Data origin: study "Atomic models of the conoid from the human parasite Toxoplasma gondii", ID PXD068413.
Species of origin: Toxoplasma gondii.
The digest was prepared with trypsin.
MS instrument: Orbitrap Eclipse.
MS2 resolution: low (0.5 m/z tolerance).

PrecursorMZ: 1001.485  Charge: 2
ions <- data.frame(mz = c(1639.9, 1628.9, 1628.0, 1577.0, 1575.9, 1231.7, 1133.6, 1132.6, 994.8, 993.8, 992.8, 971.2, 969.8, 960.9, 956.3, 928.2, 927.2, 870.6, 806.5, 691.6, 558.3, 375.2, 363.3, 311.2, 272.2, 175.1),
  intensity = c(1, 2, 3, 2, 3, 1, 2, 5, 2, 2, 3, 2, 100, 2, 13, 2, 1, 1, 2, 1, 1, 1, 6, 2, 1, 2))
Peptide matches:
#1 M(ox)ARPWLVPC(cam)NVSPDSTR (confidence 90%)
Modified residues: oxidation on M1 and carbamidomethylation on C9; Elemental formula: C85H136N26O26S2; Monoisotopic mass: 2000.9561 Da; Explained intensity: 16%; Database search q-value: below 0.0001; Protein match: Uncharacterized protein (TGME49_227000, S8F125); Position in protein: 361-377; Measured neutral mass: 2000.955 Da; Residues whose order the peaks leave open: M1-R3, P4-V7, P8-D14, S15-T16
Assigned peaks: {"175.1": "y1", "363.3": "y3", "558.3": "y5-NH3", "870.6": "b7", "992.8": "precursor-H2O++", "1132.6": "y10", "1133.6": "y10 isotope", "1628.0": "y14", "1628.9": "y14 isotope", "1639.9": "b14"}